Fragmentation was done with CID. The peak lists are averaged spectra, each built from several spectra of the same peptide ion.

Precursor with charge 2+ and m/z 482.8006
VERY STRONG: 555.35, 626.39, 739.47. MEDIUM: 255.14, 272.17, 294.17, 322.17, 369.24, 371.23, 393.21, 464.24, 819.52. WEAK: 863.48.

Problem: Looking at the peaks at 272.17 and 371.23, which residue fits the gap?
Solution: The gap comes to 99.06. The residue that fits is valine (V), residue mass 99.07.

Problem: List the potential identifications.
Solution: QPLAALVPR
Assignment confidence: 99%

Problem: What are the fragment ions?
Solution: y2 272.17, y3 371.23, y5 555.35, y6 626.39, y7 739.47, y2-NH3 255.14, b3-NH3 322.17, b4-NH3 393.21, b5-NH3 464.24, LAAL internal 369.24

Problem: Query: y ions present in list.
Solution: y2, y3, y5, y6 and y7.

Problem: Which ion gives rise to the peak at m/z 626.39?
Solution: m/z 626.39 corresponds to y6, i.e. the last 6 residues (AALVPR), charge 1+.